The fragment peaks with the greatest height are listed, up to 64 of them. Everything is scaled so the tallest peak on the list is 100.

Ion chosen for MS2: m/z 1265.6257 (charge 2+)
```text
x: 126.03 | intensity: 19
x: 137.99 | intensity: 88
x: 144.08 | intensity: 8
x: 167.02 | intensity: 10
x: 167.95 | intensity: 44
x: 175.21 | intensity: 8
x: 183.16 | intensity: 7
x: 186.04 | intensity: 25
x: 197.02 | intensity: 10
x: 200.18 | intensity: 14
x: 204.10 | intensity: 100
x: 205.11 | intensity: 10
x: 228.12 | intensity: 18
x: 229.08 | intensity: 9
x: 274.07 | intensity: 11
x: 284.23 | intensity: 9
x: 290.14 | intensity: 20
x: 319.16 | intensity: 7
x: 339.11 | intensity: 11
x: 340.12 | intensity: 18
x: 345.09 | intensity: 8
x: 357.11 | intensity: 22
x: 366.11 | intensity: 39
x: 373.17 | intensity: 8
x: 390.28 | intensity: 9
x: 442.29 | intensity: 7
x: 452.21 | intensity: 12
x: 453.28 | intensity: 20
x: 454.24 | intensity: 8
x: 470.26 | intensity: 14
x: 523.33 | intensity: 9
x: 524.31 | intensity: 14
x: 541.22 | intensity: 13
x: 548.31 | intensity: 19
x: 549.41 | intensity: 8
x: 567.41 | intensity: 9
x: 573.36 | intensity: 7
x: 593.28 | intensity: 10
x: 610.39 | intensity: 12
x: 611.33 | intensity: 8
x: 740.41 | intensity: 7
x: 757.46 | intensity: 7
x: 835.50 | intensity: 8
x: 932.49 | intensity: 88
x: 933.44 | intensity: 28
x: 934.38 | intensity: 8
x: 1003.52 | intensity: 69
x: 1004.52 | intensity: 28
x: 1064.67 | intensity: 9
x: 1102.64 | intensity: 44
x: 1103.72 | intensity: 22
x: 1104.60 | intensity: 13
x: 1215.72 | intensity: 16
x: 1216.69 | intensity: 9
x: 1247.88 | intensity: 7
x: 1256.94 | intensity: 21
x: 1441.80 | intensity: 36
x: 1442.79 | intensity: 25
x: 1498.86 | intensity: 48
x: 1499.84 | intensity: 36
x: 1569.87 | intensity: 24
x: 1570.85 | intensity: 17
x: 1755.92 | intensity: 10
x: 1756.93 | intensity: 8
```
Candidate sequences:
#1 QVELASFGEAGPEIVAPSAEGTAGSR | near certain, 99%
Modifications: none | Chemical formula: C108H172N30O40 | Calculated monoisotopic mass: 2529.2347 Da | Mass error: +0.8 ppm | Explained intensity: 59% | Bonds covered: 17 of 25 | Measured neutral mass: 2529.237 Da
Assignments:
* 175.21 = y1
* 200.18 = a2
* 228.12 = b2
* 319.16 = y3
* 339.11 = b3-18
* 340.12 = b3-17
* 357.11 = b3
* 373.17 = y4-17
* 390.28 = y4
* 442.29 = a4
* 452.21 = b4-18
* 453.28 = b4-17
* 454.24 = b4-17 isotope
* 470.26 = b4
* 523.33 = b5-18
* 524.31 = b5-17
* 541.22 = b5
* 548.31 = y6
* 549.41 = y6 isotope
* 610.39 = b6-18
* 757.46 = b7-18
* 835.50 = y9
* 932.49 = y10
* 933.44 = y10 isotope
* 1003.52 = y11
* 1102.64 = y12
* 1103.72 = y12 isotope
* 1215.72 = y13
* 1216.69 = y13 isotope
* 1256.94 = p-18^2
* 1441.80 = y15
* 1442.79 = y15 isotope
* 1498.86 = y16
* 1499.84 = y16 isotope
* 1569.87 = y17
* 1570.85 = y17 isotope
* 1755.92 = y19
* 1756.93 = y19 isotope

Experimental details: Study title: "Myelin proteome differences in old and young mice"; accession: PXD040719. organism=Mus musculus. Experimental condition: strain: C57BL/6J; material: sciatic nerve myelin fraction (pooled nerves); extract: myelin isolated by sucrose gradient ultracentrifugation. Protease used: trypsin. MS2 spectra: HCD, acquired on Orbitrap Fusion Lumos. MS2 resolution: low (0.5 m/z tolerance).